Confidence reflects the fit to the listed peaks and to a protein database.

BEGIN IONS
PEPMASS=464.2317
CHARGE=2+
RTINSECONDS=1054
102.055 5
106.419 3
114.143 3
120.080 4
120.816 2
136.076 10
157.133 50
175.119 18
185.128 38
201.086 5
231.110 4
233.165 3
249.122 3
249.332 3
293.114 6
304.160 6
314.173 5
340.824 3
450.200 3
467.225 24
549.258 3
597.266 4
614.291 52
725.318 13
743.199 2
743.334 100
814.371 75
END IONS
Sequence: IAEFYER
Confidence in the match: 50%
Next best: LAEFYER (50%)
Observed mass: 926.449 Da
Peak identities, assuming the first:
743.334	y5
814.371	y6
614.291	y4
157.133	a2
185.128	b2
467.225	y3
175.119	y1
725.318	y5-H2O
136.076	immonium Y
293.114	int(YE)
304.160	y2
102.055	immonium E
201.086	int(AE)
314.173	b3
120.080	immonium F
597.266	y4-NH3
450.200	y3-NH3

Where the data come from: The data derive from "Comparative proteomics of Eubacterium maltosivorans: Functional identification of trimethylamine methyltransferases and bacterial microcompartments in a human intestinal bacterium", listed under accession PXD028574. Source species: Eubacterium maltosivorans. Cell pellets were sonicated, reduced (DTT), denatured (urea), alkylated (acrylamide), cleaned up by PAC on speedbeads, trypsin-digested overnight; peptides analysed by nanoLC-MS/MS on an Orbitrap Exploris 480. Recorded for this sample: material: cells; medium: basal medium with 2.5 g/L peptone and 2.5 g/L yeast extract; treatment: carnitine; dose: 20 mM; time: late exponential phase. Proteins were digested with trypsin. Spectra were acquired by HCD fragmentation; the instrument was Orbitrap Exploris 480.